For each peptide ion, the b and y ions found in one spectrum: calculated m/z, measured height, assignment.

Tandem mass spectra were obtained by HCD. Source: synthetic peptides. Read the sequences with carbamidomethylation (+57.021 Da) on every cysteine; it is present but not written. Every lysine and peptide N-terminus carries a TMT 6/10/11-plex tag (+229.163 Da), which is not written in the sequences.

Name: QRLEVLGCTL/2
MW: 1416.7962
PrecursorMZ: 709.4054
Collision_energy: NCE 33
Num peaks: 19
132.1019 9 y1
233.1496 38 y2
358.2288 5 b1
393.1802 10 y3
428.2661 17 b5^2+
450.2017 3 y4
484.8082 31 b6^2+
513.3189 14 b7^2+
514.3299 5 b2
563.2858 4 y5
593.3342 77 b8^2+
627.4139 2 b3
643.8580 100 b9^2+
662.3542 3 y6
756.4565 14 b4
855.5250 12 b5
968.6090 14 b6
1025.6305 11 b7
1185.6611 6 b8

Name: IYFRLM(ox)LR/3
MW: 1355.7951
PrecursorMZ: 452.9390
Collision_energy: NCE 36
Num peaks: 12
175.1190 79 y1
274.6649 2 y4^2+
288.2030 22 y2
343.2543 67 b1
405.2472 48 b4^2+
435.2384 10 y3
461.7892 16 b5^2+
506.3176 100 b2
507.7813 7 y7^2+
535.3069 15 b6^2+
548.3225 15 y4
653.3860 33 b3

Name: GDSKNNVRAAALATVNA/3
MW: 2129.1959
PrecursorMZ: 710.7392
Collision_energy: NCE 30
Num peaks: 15
204.0979 42 y2
303.1663 5 y3
402.2186 8 b2
423.7579 1 b4^2+
480.7794 3 b5^2+
587.3350 1 b7^2+
700.9042 1 b9^2+
736.4227 3 b10^2+
771.9413 8 b11^2+
828.4833 20 b12^2+
864.0018 48 b13^2+
864.9995 10 y15^2+
914.5257 100 b14^2+
964.0599 37 b15^2+
1021.0814 3 b16^2+